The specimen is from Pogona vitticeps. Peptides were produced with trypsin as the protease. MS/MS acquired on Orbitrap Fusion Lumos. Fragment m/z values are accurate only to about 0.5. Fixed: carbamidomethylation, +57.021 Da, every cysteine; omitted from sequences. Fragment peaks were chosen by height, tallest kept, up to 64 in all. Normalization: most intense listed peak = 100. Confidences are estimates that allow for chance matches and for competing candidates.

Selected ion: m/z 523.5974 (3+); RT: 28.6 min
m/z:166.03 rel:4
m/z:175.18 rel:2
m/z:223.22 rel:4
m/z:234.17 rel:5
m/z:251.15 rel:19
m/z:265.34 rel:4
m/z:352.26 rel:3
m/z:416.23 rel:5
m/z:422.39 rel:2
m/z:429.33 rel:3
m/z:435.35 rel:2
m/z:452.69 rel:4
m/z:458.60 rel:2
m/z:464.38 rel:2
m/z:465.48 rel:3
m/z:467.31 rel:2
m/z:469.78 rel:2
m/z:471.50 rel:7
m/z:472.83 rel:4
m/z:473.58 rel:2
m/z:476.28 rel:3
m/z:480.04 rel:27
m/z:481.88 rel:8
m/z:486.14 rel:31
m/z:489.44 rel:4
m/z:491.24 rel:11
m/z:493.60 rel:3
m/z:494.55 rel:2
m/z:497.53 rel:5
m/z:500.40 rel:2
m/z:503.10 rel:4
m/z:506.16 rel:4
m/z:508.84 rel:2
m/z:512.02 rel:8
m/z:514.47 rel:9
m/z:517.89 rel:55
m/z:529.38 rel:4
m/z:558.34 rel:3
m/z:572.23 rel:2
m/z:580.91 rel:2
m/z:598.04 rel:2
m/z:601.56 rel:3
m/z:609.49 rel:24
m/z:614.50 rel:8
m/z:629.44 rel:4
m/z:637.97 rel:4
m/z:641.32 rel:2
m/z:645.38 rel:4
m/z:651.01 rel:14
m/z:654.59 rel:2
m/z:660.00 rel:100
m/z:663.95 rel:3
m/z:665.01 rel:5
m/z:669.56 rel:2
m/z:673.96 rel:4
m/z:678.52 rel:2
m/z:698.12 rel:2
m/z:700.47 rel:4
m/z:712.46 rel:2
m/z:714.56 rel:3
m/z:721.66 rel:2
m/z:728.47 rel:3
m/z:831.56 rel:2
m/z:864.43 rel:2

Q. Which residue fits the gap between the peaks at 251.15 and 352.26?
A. Taking the difference yields 101.11, in agreement with threonine (T), residue mass 101.05.

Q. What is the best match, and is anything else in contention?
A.
- LHTGSESQAEPRTR | 99%

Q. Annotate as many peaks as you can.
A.
y1+: 175.18
a2+: 223.22
b2+: 251.15
b3+: 352.26
y7++: 429.33
y8++: 472.83
y13-H2O+++: 480.04
y13+++: 486.14
b10-H2O++: 512.02
parent-H2O+++: 517.89
y4+: 529.38
y10++: 580.91
y11++: 609.49
y12-H2O++: 651.01
y12++: 660.00
y13++: 728.47

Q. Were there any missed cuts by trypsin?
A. The number of missed sites is 1: after R12.

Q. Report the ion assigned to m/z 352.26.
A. m/z 352.26 represents b3+, namely the first 3 residues (LHT), charge 1+.

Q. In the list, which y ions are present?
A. y1, y4, y7, y8, y10, y11, y12 and y13.